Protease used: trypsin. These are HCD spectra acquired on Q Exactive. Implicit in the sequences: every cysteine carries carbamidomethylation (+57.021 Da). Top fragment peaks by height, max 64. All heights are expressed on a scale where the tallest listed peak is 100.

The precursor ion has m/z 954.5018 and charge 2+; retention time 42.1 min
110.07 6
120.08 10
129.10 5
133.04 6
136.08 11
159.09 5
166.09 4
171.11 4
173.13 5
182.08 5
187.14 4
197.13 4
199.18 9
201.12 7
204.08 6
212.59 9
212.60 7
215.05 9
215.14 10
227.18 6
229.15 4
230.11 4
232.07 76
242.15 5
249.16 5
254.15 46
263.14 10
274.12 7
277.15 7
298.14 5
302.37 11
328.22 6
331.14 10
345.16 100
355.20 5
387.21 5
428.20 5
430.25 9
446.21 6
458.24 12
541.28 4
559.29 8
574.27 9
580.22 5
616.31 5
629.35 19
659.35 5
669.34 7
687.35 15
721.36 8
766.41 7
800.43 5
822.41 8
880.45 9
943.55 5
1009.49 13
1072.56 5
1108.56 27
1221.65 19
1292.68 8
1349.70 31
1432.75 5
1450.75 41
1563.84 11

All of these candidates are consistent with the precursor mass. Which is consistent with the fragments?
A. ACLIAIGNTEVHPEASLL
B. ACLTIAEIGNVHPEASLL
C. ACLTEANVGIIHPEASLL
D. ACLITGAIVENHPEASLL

D = ACLITGAIVENHPEASLL. Matched b and y ion counts: 7 for A, 8 for B, 6 for C and 17 for D.

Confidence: near certain, 99%
Fragment ions: b3 at 345.16, b2 at 232.07, y14 at 1450.75, y13 at 1349.70, y10 at 1108.56, y6 at 629.35, y11 at 1221.65, b7 at 687.35, y9 at 1009.49, b4 at 458.24, y15 at 1563.84, int(IT) at 215.14, y8 at 880.45, a4 at 430.25, b5 at 559.29, y12 at 1292.68, int(CL) at 274.12, int(SL) at 201.12, b7-H2O at 669.34, y7 at 766.41, imm(C(cam)) at 133.04, a2 at 204.08, y2-H2O at 227.18, int(LIT) at 328.22, imm(H) at 110.07, b8 at 800.43, a7 at 659.35, int(SL-CO) at 173.13, int(CLI) at 387.21, int(PEA) at 298.14, y14-H2O at 1432.75, b6 at 616.31, int(GAI) at 242.15, int(IT-H2O) at 197.13, int(TGA) at 230.11, b5-H2O at 541.28, int(IT-CO) at 187.14